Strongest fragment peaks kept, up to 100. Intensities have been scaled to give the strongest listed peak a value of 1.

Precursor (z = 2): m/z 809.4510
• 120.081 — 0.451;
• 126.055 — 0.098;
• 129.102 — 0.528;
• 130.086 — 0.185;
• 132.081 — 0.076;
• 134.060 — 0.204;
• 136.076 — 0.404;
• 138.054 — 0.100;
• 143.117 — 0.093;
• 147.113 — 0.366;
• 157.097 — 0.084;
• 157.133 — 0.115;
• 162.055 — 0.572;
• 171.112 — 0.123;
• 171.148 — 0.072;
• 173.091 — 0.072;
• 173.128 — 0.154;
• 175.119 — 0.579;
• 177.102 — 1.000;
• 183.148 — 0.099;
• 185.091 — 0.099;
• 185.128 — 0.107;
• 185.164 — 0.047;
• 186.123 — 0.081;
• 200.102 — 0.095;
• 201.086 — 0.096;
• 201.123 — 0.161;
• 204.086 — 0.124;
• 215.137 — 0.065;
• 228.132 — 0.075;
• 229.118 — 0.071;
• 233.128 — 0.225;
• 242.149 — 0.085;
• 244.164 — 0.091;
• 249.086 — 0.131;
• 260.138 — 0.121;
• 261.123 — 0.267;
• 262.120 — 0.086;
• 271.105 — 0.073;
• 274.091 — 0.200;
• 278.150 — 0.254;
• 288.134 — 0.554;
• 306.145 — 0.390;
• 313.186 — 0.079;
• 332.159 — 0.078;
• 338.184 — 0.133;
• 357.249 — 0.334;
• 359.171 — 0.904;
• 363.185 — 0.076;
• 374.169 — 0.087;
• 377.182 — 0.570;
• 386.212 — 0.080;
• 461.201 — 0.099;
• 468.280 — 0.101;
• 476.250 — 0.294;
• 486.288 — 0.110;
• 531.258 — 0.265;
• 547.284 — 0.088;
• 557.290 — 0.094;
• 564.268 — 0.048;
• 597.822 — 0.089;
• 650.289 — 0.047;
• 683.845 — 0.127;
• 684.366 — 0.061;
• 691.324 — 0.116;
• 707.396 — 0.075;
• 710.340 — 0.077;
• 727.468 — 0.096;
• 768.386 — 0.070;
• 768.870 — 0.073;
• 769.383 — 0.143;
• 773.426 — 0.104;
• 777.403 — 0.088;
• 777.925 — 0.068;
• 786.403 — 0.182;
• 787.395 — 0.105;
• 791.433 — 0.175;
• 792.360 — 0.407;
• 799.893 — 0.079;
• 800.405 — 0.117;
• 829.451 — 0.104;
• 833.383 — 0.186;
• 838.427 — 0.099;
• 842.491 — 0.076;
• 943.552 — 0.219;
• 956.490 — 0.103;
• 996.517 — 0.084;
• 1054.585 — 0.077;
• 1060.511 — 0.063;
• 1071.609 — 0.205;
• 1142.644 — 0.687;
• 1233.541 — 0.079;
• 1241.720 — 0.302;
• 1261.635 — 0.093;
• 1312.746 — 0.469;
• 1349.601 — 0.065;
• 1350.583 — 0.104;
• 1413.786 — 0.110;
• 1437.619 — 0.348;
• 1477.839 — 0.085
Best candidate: [Carbamidomethyl]-FTAVAQTDLKEPLK
Match probability: 90%
Other contenders: none in contention
Modifications: carbamidomethylation on the N-terminus | Mass error: +6.2 ppm | Share of listed intensity explained: 51% | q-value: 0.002 | Protein match: Glia-derived nexin (SERPINE2, P07093) | Neutral mass: 1616.887 Da | Residues whose order the peaks leave open: L9-K10, P12-L13
Interpreted peaks: 177.102 = a1; 359.171 = b3-H2O; 1142.644 = y10; 377.182 = b3; 288.134 = b2-H2O; 129.102 = y1-H2O; 1312.746 = y12; 120.081 = immonium F; 306.145 = b2; 147.113 = y1; 357.249 = y3; 1241.720 = y11; 476.250 = b4; 278.150 = a2; 943.552 = y8; 1071.609 = y9; 130.086 = y1-NH3; 201.123 = DL-CO internal; 171.112 = AV internal; 1413.786 = y13; 486.288 = y4; 468.280 = y4-H2O; 727.468 = y6; 200.102 = AQ internal; 143.117 = AV-CO internal; 1261.635 = b11; 547.284 = b5; 242.149 = AVA internal; 1054.585 = y9-NH3; 842.491 = y7; 707.396 = y13++; 173.091 = TA internal; 229.118 = DL internal

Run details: The sample was obtained from Homo sapiens. enzyme=trypsin. Acquisition: HCD on Q Exactive Plus.